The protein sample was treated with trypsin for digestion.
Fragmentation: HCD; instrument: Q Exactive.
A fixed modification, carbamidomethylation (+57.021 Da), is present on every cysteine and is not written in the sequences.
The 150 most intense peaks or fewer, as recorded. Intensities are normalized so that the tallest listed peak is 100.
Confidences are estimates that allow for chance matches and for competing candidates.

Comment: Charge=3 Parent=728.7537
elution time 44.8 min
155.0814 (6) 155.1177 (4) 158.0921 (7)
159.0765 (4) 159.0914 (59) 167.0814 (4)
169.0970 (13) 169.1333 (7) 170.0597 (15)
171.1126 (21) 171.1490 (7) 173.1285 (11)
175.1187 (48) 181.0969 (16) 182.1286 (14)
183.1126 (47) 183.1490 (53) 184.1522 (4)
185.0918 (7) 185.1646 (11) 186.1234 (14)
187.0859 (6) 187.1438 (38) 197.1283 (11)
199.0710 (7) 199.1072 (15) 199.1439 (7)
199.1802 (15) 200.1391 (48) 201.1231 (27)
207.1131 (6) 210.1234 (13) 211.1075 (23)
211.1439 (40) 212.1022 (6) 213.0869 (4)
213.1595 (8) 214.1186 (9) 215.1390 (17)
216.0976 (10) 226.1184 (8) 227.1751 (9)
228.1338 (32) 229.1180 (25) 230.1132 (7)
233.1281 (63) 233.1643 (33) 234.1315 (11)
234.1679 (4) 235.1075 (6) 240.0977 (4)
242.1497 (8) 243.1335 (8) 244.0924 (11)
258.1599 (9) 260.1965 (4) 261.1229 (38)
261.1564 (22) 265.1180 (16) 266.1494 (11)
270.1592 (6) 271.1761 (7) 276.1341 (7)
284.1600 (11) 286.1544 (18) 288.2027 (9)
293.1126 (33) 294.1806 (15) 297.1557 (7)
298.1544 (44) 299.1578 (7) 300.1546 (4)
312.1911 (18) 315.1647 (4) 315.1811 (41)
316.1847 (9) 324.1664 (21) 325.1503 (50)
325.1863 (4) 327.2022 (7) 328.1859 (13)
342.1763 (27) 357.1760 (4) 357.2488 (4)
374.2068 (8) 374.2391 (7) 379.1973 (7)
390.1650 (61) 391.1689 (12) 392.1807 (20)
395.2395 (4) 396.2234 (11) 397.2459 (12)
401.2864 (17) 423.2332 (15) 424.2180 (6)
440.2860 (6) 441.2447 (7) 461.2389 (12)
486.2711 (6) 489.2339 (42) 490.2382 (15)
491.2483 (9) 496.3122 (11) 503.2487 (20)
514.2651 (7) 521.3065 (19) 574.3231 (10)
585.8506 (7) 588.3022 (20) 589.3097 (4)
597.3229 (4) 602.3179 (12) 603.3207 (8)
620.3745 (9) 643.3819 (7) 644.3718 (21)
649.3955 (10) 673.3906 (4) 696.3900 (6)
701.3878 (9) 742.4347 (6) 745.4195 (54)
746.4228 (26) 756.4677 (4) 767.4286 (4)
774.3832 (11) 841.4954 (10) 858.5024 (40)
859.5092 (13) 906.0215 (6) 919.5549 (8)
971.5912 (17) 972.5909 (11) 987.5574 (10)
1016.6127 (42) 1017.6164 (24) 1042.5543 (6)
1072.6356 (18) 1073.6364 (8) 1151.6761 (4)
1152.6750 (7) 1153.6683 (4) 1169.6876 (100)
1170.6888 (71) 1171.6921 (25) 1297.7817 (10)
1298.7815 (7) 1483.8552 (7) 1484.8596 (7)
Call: LPYEVVWKPTLITNELIR, probability 99%
PTMs: none | Elemental formula: C104H166N24O27 | Precursor error: +1.8 ppm | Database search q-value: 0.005 | Source protein: L-arabinose isomerase (araA, A0A414QRU5) | Neutral mass: 2183.239 Da | Order taken from the database: L1-P2, N14-E15
Assignments: 1169.6876 y10, 1170.6888 y10+i, 390.1650 PYE internal, 159.0914 Imm-W, 745.4195 y6, 183.1490 a2, 175.1187 y1, 489.2339 PYEV internal, 858.5024 y7, 211.1439 b2, 746.4228 y6+i, 1171.6921 y10+2i, 644.3718 y5, 392.1807 YEV internal, 588.3022 PYEVV internal, 503.2487 b4, 1072.6356 y9, 312.1911 PTL internal, 401.2864 y3, 971.5912 y8, 490.2382 PYEV internal+i, 294.1806 PTL-H2O internal, 859.5092 y7+i, 328.1859 EVV internal, 602.3179 b5, 391.1689 PYE internal+i, 774.3832 PYEVVW internal, 972.5909 y8+i, 574.3231 a5, 987.5574 y16(2+), 649.3955 y11(2+), 841.4954 y14(2+), 1297.7817 y11, 701.3878 b6, 491.2483 YEVV internal, 288.2027 y2, 1073.6364 y9+i, 374.2068 b3, 603.3207 b5+i, 271.1761 y2-NH3, 1484.8596 y12+i, 327.2022 KPT internal, 1298.7815 y11+i, 1483.8552 y12, 158.0921 y1-NH3, 514.2651 EVVW internal, 742.4347 y12(2+), 440.2860 KPTL internal, 906.0215 y15(2+), 589.3097 PYEVV internal+i, 184.1522 a2+i, 1151.6761 y10-H2O, 673.3906 a6, 357.1760 NEL internal